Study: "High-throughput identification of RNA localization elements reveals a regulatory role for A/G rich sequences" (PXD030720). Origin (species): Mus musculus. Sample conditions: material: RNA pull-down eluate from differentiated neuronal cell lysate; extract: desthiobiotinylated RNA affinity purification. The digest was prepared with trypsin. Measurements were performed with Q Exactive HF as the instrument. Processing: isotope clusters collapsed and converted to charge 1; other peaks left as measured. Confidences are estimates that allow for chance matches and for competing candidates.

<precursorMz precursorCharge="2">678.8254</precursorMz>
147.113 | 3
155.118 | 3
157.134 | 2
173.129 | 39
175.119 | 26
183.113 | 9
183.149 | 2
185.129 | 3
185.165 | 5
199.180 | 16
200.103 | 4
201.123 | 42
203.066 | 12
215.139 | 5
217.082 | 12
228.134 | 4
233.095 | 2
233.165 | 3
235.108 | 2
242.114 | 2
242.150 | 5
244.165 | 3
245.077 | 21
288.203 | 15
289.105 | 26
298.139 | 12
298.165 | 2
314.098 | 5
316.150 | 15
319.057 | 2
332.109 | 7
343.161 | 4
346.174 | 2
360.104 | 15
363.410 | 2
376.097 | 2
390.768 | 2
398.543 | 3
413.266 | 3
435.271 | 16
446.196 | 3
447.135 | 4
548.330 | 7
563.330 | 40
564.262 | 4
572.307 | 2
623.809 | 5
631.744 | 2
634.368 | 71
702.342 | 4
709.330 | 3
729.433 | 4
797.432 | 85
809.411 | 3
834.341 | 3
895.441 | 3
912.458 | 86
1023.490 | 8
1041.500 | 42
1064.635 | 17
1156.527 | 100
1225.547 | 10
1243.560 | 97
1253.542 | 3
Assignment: LSDEDYAQFIR
ID confidence: high, 99%
Chemical formula: C60H89N15O21; Error: +0.4 ppm; Backbone bonds with an ion: 10 of 10; From protein: Small ribosomal subunit protein uS9m (Mrps9, Q9D7N3)
Fragment ions: 1156.527 is y9; 1243.560 is y10; 912.458 is y7; 797.432 is y6; 634.368 is y5; 201.123 is b2; 1041.500 is y8; 563.330 is y4; 173.129 is a2; 175.119 is y1; 245.077 is internal DE; 435.271 is y3; 360.104 is internal DED; 288.203 is y2; 316.150 is b3; 217.082 is internal DE-CO; 203.066 is internal SD; 298.139 is b3-H2O; 1225.547 is y10-H2O; 183.113 is b2-H2O; 1023.490 is y8-H2O; 332.109 is internal SDE; 314.098 is internal SDE-H2O; 200.103 is internal AQ; 447.135 is internal SDED; 235.108 is internal YA